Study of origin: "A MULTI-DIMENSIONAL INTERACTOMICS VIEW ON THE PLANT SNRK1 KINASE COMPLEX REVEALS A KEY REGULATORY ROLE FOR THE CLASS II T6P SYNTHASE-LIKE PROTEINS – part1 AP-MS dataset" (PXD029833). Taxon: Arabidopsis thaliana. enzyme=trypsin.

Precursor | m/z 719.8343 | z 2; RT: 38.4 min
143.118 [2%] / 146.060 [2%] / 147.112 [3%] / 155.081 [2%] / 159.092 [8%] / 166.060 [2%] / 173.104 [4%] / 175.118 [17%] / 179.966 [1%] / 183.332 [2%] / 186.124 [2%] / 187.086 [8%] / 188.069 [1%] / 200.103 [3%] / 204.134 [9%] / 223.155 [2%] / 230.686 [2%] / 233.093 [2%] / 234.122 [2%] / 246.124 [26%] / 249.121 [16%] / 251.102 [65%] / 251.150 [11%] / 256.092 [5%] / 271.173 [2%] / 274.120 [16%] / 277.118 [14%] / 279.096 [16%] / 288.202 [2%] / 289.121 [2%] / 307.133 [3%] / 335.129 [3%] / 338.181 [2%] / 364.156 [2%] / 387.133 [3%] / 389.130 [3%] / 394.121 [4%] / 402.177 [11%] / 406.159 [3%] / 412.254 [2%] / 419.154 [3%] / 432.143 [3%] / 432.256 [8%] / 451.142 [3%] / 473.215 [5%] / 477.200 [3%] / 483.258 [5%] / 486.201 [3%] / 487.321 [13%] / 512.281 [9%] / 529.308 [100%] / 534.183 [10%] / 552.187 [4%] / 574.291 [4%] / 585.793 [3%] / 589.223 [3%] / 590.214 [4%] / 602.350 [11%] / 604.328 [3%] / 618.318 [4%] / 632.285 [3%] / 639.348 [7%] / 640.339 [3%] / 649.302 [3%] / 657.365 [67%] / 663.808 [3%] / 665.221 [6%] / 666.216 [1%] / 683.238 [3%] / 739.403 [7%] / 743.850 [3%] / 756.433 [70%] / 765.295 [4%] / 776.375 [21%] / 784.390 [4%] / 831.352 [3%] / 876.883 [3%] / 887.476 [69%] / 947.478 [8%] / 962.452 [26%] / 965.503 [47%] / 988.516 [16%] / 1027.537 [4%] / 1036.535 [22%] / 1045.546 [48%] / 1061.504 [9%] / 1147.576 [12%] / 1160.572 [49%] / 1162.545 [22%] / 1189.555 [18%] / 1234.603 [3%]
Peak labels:
175.12,y1
288.20,y2
432.26,y4
529.31,y5
657.37,y6
756.43,y7
887.48,y8
988.52,y9
1045.55,y10
1160.57,y11
279.10,b2
394.12,b3
451.14,b4
552.19,b5
683.24,b6
271.17,y2-NH3
512.28,y5-NH3
639.35,y6-H2O
640.34,y6-NH3
739.40,y7-NH3
1027.54,y10-H2O
534.18,b5-H2O
665.22,b6-H2O
251.10,a2
155.08,internal PG
233.09,internal TM
Best match: DYDGTMVQPGSIR [0.99]
Modifications: none
Molecular formula: C60H95N17O22S
Precursor error: -1.2 ppm
Cleavages seen: 10 of 12
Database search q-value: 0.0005
Source protein: Alpha,alpha-trehalose-phosphate synthase [UDP-forming] 5 (TPS5, O23617)
Precursor neutral mass: 1437.654 Da
Peptide ends: one end was not made by the enzyme